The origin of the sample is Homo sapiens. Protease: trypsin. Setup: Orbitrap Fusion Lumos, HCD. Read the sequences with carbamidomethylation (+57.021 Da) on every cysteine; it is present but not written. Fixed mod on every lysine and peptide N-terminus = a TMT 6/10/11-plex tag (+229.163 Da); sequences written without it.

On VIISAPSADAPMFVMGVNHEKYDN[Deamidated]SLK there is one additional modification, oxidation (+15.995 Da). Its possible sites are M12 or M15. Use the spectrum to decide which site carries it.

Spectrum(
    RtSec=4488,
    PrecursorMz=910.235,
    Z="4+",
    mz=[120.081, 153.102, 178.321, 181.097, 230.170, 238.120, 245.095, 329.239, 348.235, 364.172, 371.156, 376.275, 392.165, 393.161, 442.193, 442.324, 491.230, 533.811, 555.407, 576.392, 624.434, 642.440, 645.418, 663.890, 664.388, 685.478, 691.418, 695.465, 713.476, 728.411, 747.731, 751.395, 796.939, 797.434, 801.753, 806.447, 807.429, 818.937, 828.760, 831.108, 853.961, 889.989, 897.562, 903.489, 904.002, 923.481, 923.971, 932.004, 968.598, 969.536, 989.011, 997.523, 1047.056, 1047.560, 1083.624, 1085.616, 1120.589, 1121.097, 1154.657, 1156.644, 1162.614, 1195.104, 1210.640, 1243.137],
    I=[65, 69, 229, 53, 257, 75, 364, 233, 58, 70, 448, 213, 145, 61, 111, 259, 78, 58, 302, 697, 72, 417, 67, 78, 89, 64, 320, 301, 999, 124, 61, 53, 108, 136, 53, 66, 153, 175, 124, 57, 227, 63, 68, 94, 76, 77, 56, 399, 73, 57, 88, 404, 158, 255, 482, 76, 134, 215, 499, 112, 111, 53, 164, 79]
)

The modification sits at M12, so the peptide is VIISAPSADAPM[Oxidation]FVMGVNHEKYDN[Deamidated]SLK. The site that agrees with y13^2 at 997.523, y14^2 at 1047.056 and y15^2 at 1120.589 is M12 and not M15.

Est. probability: 95%
Assignments: 120.08 F immonium; 230.17 whole tag; 245.10 int PM[Oxidation]; 329.24 b1; 371.16 int PSAD; 376.28 y1; 392.17 int PM[Oxidation]F; 442.19 int PSADA; 442.32 b2; 491.23 int PM[Oxidation]FV; 555.41 b3; 576.39 y3; 624.43 b4-H2O; 642.44 b4; 663.89 y7^2; 664.39 y7^2 isotope; 685.48 a5; 691.42 y4; 695.47 b5-H2O; 713.48 b5; 728.41 y8^2; 796.94 y9^2; 797.43 y9^2 isotope; 806.45 y5; 828.76 y17^3; 853.96 y10^2; 897.56 b7; 903.49 y11^2; 932.00 y12^2; 968.60 b8; 989.01 y13-NH3^2; 997.52 y13^2; 1047.06 y14^2; 1047.56 y14^2 isotope; 1083.62 b9; 1120.59 y15^2; 1121.10 y15^2 isotope; 1154.66 b10